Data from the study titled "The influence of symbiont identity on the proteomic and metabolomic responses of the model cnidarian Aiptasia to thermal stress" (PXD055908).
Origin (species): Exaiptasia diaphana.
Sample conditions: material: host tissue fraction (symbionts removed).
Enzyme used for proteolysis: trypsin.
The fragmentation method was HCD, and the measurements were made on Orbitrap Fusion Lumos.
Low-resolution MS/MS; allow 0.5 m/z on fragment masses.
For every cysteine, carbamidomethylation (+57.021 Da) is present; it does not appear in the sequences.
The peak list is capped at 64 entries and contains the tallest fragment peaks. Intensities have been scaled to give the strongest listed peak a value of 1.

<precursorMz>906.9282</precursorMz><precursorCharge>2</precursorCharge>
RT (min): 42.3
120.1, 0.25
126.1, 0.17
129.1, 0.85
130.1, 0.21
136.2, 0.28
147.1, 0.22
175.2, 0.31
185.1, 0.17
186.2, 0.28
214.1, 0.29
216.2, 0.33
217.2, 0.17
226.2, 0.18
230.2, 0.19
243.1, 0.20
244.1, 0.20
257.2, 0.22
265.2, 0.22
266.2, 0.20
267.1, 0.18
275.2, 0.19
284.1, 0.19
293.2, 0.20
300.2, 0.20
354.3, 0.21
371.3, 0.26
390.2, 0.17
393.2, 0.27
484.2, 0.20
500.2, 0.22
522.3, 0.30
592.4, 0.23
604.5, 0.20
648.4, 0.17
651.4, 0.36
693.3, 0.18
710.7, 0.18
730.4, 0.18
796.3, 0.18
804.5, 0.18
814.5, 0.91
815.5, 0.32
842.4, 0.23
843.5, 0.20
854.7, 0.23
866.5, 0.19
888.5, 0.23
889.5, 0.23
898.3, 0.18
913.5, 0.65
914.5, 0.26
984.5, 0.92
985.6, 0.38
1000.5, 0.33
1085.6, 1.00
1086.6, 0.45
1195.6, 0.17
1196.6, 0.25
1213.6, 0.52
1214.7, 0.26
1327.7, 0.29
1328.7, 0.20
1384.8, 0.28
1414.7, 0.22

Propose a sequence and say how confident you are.
VGGANSNQTAVYEEFAR
Assignment confidence: 99%
Other possibilities: none

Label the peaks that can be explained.
175.2 -> y1; 393.2 -> y3; 522.3 -> y4; 651.4 -> y5; 814.5 -> y6; 913.5 -> y7; 984.5 -> y8; 1085.6 -> y9; 1213.6 -> y10; 1327.7 -> y11; 1414.7 -> y12; 214.1 -> b3; 796.3 -> y6-18; 1195.6 -> y10-18; 1196.6 -> y10-17; 129.1 -> a2; 186.2 -> a3; 257.2 -> a4; 371.3 -> a5; 120.1 -> immonium F; 136.2 -> immonium Y; 815.5 -> y6+i; 914.5 -> y7+i; 985.6 -> y8+i; 1086.6 -> y9+i; 1214.7 -> y10+i; 1328.7 -> y11+i

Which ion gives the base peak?
m/z 1085.6 is y9: the last 9 residues (TAVYEEFAR), charge 1+.

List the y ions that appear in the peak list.
y1, y3, y4, y5, y6, y7, y8, y9, y10, y11 and y12.

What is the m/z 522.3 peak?
The peak at m/z 522.3 is assigned to y4, which represents the last 4 residues (EFAR), charge 1+.